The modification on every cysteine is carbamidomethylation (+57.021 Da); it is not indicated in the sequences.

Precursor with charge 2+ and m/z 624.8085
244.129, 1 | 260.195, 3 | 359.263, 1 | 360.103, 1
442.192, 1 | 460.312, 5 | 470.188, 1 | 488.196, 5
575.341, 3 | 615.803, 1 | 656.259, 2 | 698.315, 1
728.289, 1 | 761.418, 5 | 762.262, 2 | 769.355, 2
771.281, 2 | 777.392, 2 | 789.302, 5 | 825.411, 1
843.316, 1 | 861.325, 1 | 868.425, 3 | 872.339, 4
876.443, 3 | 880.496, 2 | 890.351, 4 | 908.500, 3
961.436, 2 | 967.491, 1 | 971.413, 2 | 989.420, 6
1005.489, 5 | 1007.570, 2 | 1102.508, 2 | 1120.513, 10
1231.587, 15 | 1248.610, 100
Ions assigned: 1248.610: parent; 1120.513: y9; 989.420: b8; 1005.489: y8; 789.302: b6; 761.418: y6; 488.196: b4; 460.312: y4; 872.339: b7-H2O; 890.351: b7; 575.341: y5; 876.443: y7; 260.195: y2; 1102.508: b9; 971.413: b8-H2O; 656.259: b5-H2O; 615.803: parent-H2O++; 360.103: int. DED; 244.129: b2; 470.188: b4-H2O; 359.263: y3
Possible sequences:
1. KDEDWDTVIK [99%]
Chemical formula: C55H85N13O20; Monoisotopic mass: 1247.6034 Da; Mass error: -0.7 ppm; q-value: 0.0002; Protein's organism: Caulobacter vibrioides; Observed mass: 1247.602 Da; Termini: one end was not made by the enzyme; Order not shown by the fragments: none

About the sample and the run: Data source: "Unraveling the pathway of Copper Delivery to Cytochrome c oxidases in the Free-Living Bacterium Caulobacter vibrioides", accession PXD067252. The biological source of the sample is Caulobacter vibrioides NA1000. Experimental condition: strain: NA1000; material: whole cells. Protein digestion was performed with trypsin. The instrument was timsTOF Pro.